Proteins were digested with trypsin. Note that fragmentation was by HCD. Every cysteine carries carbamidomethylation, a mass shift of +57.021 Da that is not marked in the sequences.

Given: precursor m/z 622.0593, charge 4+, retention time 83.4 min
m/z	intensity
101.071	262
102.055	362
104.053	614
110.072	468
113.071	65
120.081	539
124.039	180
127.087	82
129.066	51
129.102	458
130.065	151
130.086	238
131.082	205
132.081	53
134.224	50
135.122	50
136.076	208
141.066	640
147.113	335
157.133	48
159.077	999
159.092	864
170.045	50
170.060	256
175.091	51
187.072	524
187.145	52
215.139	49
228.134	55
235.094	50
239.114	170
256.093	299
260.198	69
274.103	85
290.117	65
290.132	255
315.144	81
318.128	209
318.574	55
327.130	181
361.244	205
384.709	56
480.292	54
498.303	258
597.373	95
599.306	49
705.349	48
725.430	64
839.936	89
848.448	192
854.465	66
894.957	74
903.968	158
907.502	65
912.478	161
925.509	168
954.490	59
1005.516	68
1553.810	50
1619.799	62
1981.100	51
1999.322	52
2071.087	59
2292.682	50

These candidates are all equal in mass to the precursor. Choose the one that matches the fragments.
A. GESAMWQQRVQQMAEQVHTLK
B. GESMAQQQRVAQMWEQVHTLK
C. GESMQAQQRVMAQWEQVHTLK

Chosen: A (GESAMWQQRVQQMAEQVHTLK).

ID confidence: 99%
Identified fragments: Q immonium at 101.071, E immonium at 102.055, M immonium at 104.053, H immonium at 110.072, y1-H2O at 129.102, y1-NH3 at 130.086, y1 at 147.113, a2 at 159.077, W immonium at 159.092, b2 at 187.072, TL-CO internal at 187.145, TL internal at 215.139, VQ internal at 228.134, HT internal at 239.114, b3-H2O at 256.093, y2 at 260.198, b3 at 274.103, SAM internal at 290.117, MW-CO internal at 290.132, WQ internal at 315.144, MW internal at 318.128, b4-H2O at 327.130, y3 at 361.244, y4-H2O at 480.292, y4 at 498.303, y5 at 597.373, WQQR internal at 599.306, y6 at 725.430, y14-NH3++ at 839.936, y14++ at 848.448, y7 at 854.465, y15-NH3++ at 903.968, y8-H2O at 907.502, y15++ at 912.478, y8 at 925.509, y16++ at 1005.516